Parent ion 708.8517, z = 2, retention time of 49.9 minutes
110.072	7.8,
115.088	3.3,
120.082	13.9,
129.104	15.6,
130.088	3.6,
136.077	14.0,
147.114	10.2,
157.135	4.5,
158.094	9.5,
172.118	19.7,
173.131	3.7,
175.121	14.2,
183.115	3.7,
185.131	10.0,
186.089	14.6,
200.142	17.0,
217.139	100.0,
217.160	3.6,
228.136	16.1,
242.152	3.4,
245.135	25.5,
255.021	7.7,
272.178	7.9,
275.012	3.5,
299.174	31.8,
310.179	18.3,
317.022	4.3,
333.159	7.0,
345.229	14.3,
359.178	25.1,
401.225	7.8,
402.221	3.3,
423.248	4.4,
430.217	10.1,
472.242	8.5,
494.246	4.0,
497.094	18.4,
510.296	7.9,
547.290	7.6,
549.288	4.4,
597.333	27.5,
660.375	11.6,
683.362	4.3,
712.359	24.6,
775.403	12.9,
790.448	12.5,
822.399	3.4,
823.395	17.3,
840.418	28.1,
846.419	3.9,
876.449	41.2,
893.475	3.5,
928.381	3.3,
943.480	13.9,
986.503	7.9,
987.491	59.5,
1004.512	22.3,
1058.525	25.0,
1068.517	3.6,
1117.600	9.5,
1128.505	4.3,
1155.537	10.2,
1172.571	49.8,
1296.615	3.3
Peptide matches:
1) MLNAFQN[Deamidated]SSIYK: firm
Monoisotopic mass: 1415.6755 Da; Precursor error: +9.4 ppm; Matched intensity: 65%; Backbone bonds with an ion: 9 of 11; Taxon: Homo sapiens; Neutral mass: 1415.689 Da
Peak identities: 120.082 [imm. F], 129.104 [y(1)-H2O], 130.088 [y(1)-NH3], 136.077 [imm. Y], 147.114 [y(1)], 158.094 [NA-CO internal], 186.089 [NA internal], 200.142 [LN-CO internal], 217.139 [a(2)], 228.136 [LN internal], 245.135 [b(2)], 299.174 [LNA internal], 310.179 [y(2)], 333.159 [NAF internal], 359.178 [b(3)], 402.221 [a(4)], 430.217 [b(4)], 494.246 [y(8)²⁺], 510.296 [y(4)], 597.333 [y(5)], 712.359 [y(6)], 823.395 [y(7)-NH3], 840.418 [y(7)], 987.491 [y(8)], 1058.525 [y(9)], 1155.537 [y(10)-NH3], 1172.571 [y(10)]

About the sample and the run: This one is from Homo sapiens. Enzymatic digestion was performed using trypsin. How were the ions fragmented? By HCD.